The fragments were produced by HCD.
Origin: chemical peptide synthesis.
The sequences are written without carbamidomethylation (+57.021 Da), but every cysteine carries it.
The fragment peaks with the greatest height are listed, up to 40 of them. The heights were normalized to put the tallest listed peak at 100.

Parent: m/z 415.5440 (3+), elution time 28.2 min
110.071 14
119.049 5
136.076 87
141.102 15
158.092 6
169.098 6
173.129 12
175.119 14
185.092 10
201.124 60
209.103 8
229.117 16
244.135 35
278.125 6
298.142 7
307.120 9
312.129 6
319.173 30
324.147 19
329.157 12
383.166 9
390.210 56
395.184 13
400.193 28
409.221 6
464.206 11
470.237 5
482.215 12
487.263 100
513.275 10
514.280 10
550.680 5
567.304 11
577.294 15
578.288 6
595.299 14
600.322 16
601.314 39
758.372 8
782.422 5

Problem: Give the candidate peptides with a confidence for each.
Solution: WHASLYPASGR - 0.99

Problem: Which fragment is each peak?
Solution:
| m/z | ion |
|---|---|
| 175.119 | y1+ |
| 319.173 | y3+ |
| 390.210 | y4+ |
| 487.263 | y5+ |
| 244.135 | y5++ |
| 324.147 | b2+ |
| 395.184 | b3+ |
| 482.215 | b4+ |
| 595.299 | b5+ |
| 158.092 | y1-NH3+ |
| 470.237 | y5-NH3+ |
| 464.206 | b4-H2O+ |
| 577.294 | b5-H2O+ |
| 567.304 | a5+ |
| 141.102 | internal PA-CO |
| 169.098 | internal PA |
| 173.129 | internal SL-CO |
| 201.124 | internal SL |
| 209.103 | internal HA |
| 409.221 | internal HASL |
| 110.071 | H immonium |
| 136.076 | Y immonium |

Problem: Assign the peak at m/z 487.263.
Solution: At m/z 487.263: y5+, corresponding to the last 5 residues (PASGR), charge 1+.

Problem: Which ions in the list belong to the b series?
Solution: b2, b3, b4 and b5.